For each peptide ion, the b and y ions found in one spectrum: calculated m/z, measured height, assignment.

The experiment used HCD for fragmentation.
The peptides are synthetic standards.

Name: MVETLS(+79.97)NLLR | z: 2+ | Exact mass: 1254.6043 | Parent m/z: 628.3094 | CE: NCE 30
1) 175.119,290 y1+
2) 231.116,1000 b2+
3) 288.203,210 y2+
4) 360.159,250 b3+
5) 515.330,190 y4+
6) 682.328,290 y5+
7) 896.460,560 y7+
8) 1025.503,560 y8+

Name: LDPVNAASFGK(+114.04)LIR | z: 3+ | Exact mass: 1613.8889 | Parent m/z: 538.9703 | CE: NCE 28
1) 175.119,96 y1+
2) 229.118,351 b2+
3) 288.203,85 y2+
4) 322.216,32 y4++
5) 350.727,85 y5++
6) 401.287,106 y3+
7) 424.261,74 y6++
8) 467.777,53 y7++
9) 503.296,32 y8++
10) 538.814,53 y9++
11) 595.836,160 y10++
12) 610.320,32 b6+
13) 643.425,53 y4+
14) 645.370,64 y11++
15) 693.896,1000 y12++
16) 700.446,213 y5+
17) 751.410,96 y13++
18) 768.389,11 b8+
19) 847.515,106 y6+
20) 934.547,202 y7+
21) 1005.584,128 y8+
22) 1076.621,53 y9+
23) 1190.664,106 y10+

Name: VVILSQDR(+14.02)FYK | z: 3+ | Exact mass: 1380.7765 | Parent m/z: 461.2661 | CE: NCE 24
1) 147.113,10 y1+
2) 199.144,120 b2+
3) 312.228,10 b3+
4) 479.243,110 y7++
5) 535.785,210 y8++
6) 592.327,1000 y9++
7) 627.361,20 y4+
8) 641.861,190 y10++
9) 957.479,50 y7+
10) 1070.563,10 y8+

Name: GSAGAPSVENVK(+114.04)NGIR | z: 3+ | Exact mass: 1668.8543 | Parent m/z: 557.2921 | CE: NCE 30
1) 145.061,70 b2+
2) 175.119,50 y1+
3) 216.098,30 b3+
4) 273.119,40 b4+
5) 344.156,70 b5+
6) 345.224,40 y3+
7) 351.206,10 y5++
8) 400.741,20 y6++
9) 459.267,100 y4+
10) 522.283,10 y8++
11) 571.817,30 y9++
12) 615.333,40 y10++
13) 663.860,1000 y11++
14) 699.378,90 y12++
15) 701.405,150 y5+
16) 727.889,100 y13++
17) 763.408,70 y14++
18) 800.474,40 y6+
19) 914.517,110 y7+
20) 1043.559,120 y8+
21) 1142.628,40 y9+
22) 1229.660,40 y10+

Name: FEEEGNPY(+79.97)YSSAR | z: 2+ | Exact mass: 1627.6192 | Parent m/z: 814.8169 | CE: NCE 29
1) 175.119,30 y1+
2) 246.156,20 y2+
3) 277.118,220 b2+
4) 333.188,30 y3+
5) 406.161,110 b3+
6) 420.220,60 y4+
7) 462.187,210 y7++
8) 519.208,20 y8++
9) 535.203,40 b4+
10) 583.283,70 y5+
11) 592.225,20 b5+
12) 676.761,10 y11++
13) 706.268,40 b6+
14) 826.313,40 y6+
15) 923.366,1000 y7+
16) 1037.409,130 y8+
17) 1094.430,290 y9+
18) 1223.473,90 y10+
19) 1352.516,70 y11+

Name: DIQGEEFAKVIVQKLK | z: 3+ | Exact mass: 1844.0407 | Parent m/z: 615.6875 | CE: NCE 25
1) 147.113,31 y1+
2) 229.118,377 b2+
3) 260.197,20 y2+
4) 357.177,173 b3+
5) 364.755,20 y6++
6) 414.198,10 b4+
7) 478.337,10 y8++
8) 509.746,20 b9++
9) 516.350,20 y4+
10) 559.280,20 b10++
11) 587.390,20 y10++
12) 651.911,51 y11++
13) 716.432,51 y12++
14) 728.503,41 y6+
15) 744.943,990 y13++
16) 808.972,1000 y14++
17) 827.571,20 y7+
18) 849.975,10 b15++
19) 1117.552,10 b10+